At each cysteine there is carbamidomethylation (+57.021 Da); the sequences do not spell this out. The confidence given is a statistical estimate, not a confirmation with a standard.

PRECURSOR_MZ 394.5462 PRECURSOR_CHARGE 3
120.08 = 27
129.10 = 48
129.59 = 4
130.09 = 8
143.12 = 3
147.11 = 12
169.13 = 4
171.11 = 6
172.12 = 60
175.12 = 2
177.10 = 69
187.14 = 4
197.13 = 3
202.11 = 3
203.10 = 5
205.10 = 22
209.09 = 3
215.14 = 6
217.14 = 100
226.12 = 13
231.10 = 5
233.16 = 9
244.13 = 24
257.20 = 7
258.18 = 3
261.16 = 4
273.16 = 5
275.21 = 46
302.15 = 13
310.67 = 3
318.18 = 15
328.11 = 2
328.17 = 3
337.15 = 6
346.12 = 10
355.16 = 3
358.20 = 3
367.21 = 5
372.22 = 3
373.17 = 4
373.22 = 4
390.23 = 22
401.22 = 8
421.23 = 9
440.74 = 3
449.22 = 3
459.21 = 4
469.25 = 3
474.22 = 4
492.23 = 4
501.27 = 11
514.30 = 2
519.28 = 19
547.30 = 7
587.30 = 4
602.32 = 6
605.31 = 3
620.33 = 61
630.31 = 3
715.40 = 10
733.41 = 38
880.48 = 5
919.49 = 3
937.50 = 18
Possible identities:
1. MIGFLTEDKK 99%
PTMs: none; Chemical formula: C53H88N12O16S; Theoretical neutral mass: 1180.6162 Da; Explained intensity: 84%; Cleavages seen: 8 of 9; Protein: T-cell surface glycoprotein CD3 gamma chain (CD3G, P09693); Position in protein: 61-70; Species: Homo sapiens; Residues whose order the peaks leave open: M1-I2
Labelled peaks: 217.14 is a2, 177.10 is internal GF-CO, 620.33 is y5, 129.10 is y1-H2O, 275.21 is y2, 733.41 is y6, 120.08 is Imm-F, 244.13 is internal DK, 205.10 is internal GF, 390.23 is y3, 519.28 is y4, 937.50 is y8, 318.18 is internal IGF, 302.15 is b3, 147.11 is y1, 501.27 is y4-H2O, 715.40 is y6-H2O, 346.12 is internal TED, 421.23 is a4, 233.16 is internal FL-CO, 130.09 is y1-NH3, 257.20 is y2-H2O, 602.32 is y5-H2O, 215.14 is internal LT, 171.11 is internal IG, 203.10 is internal TE-CO, 231.10 is internal TE, 367.21 is y6²⁺, 880.48 is y7, 373.17 is internal EDK, 459.21 is internal LTED, 474.22 is internal TEDK, 129.59 is y2-NH3²⁺, 187.14 is internal LT-CO, 261.16 is internal FL, 143.12 is internal IG-CO, 919.49 is y8-H2O, 449.22 is b4, 355.16 is internal EDK-H2O, 469.25 is y8²⁺, 372.22 is y3-H2O, 440.74 is y7²⁺, 310.67 is y5²⁺, 358.20 is y6-H2O²⁺, 258.18 is y2-NH3, 197.13 is internal LT-H2O, 328.11 is internal TED-H2O

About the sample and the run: Species of origin: Homo sapiens. Experimental condition: clinical group: histologically normal; time: adult; material: CD4+ T cells; extract: basic reversed-phase peptide fractionation; method: basic reversed-phase fractionation, LTQ Orbitrap Elite; fraction: 13. Protease for the digest: trypsin. The peptide ions were fragmented by HCD.